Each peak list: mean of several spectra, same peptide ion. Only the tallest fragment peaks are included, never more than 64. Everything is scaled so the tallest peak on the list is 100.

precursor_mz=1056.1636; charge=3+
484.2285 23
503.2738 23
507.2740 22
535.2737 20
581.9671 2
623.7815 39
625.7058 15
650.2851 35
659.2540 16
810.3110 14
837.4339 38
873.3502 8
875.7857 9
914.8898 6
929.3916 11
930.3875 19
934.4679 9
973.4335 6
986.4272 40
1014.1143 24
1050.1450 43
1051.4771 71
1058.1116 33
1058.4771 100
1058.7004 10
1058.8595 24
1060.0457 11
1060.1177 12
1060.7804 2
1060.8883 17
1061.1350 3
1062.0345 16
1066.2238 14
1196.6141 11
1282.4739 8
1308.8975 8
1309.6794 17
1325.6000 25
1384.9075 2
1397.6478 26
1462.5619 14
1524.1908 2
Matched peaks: 837.4339 = y7; 535.2737 = b4; 650.2851 = b5 +D; 810.3110 = b6 +C(+57.02); 873.3502 = b15++; 986.4272 = b17++ +LL; 507.2740 = a4; 1050.1450 = precursor-H2O+++
Peptide call: LHFHDC(+57.02)FVNGC(+57.02)DGSVLLDDKPFFIGEK
Assignment confidence: low, 60%

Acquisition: The material is from Zea mays. Ion dissociation was performed by CID.